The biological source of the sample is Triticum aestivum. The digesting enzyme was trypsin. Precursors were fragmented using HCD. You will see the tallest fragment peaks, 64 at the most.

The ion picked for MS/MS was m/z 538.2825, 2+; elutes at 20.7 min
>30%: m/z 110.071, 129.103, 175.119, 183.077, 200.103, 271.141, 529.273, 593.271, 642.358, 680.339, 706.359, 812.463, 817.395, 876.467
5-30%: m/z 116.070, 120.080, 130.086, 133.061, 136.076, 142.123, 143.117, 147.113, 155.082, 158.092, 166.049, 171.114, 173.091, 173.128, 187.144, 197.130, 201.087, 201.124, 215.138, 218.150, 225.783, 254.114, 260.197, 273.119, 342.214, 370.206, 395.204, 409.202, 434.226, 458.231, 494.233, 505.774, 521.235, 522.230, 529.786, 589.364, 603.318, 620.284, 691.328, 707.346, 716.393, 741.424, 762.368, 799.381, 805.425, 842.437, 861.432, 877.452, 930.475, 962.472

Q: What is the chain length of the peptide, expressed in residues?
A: Length: 10 residues.

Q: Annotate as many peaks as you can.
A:
- y(1)-NH3, 158.092
- y(1), 175.119
- b(2)-NH3, 183.077
- b(2), 200.103
- b(3)-NH3, 254.114
- b(3), 271.141
- a(4), 342.214
- b(4), 370.206
- y(4), 522.230
- prec-H2O++, 529.273
- y(5), 593.271
- y(6)-CH4SO, 642.358
- y(6), 706.359
- y(7)-CH4SO, 741.424
- y(7), 805.425
- y(8)-CH4SO, 812.463
- y(8), 876.467

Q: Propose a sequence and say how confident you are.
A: AQAVLAEM(+15.99)AR 99%

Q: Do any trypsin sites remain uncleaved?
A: Missed sites: 0.

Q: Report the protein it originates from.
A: VWFA domain-containing protein (CFC21_095037, A0A9R1LPB3), residues 348 to 357 (shared; other genes: 1).

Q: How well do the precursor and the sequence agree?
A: The expected m/z is 538.2819, making the error +1.2 ppm.